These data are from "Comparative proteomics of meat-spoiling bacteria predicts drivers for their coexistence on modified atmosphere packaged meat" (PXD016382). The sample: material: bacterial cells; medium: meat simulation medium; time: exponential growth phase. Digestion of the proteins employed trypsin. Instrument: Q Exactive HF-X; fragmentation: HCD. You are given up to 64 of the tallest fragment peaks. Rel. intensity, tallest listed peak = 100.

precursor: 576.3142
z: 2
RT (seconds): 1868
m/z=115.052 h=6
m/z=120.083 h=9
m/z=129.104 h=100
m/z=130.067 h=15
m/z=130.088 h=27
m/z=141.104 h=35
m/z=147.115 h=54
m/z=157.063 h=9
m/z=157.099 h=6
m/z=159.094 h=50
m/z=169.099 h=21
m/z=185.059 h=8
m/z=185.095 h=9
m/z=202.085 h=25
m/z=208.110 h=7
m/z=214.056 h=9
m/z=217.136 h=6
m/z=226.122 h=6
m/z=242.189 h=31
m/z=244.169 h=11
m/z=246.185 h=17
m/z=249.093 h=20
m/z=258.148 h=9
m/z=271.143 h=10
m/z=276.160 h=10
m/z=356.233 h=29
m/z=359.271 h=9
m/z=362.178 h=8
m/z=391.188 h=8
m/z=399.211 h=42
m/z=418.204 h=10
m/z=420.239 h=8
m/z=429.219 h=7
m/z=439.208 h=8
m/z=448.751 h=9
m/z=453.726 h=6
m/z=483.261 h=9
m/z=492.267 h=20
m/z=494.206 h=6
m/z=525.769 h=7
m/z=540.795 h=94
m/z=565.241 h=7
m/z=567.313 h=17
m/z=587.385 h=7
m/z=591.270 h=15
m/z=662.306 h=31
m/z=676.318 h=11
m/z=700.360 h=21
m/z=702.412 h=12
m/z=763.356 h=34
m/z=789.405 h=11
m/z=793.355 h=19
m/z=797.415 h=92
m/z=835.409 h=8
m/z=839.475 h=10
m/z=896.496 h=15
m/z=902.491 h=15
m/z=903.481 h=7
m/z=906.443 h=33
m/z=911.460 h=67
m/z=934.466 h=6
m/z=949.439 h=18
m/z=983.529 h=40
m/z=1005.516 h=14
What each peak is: y1-H2O at 129.104, y10^2 at 540.795, y1 at 147.115, y9 at 983.529, a2 at 141.104, b9 at 906.443, y1-NH3 at 130.088, b2 at 169.099, y9^2 at 492.267, b8 at 793.355, y2 at 246.185, precursor-H2O^2 at 567.313, y8 at 896.496, b10 at 1005.516, y6 at 702.412, y7 at 839.475, y8^2 at 448.751, y9-H2O^2 at 483.261, y3 at 359.271, y7^2 at 420.239, y5 at 587.385, b6 at 565.241, b9^2 at 453.726, int(PSGHD) at 494.206
Matches:
1) APSGHDVELVK [high]
Elemental formula: C50H82N14O17; Precursor mass error: +13.5 ppm; Explained intensity: 45%; Cleavages seen: 9 of 10; Observed mass: 1150.614 Da; Order not fixed by the main ion series: V7-E8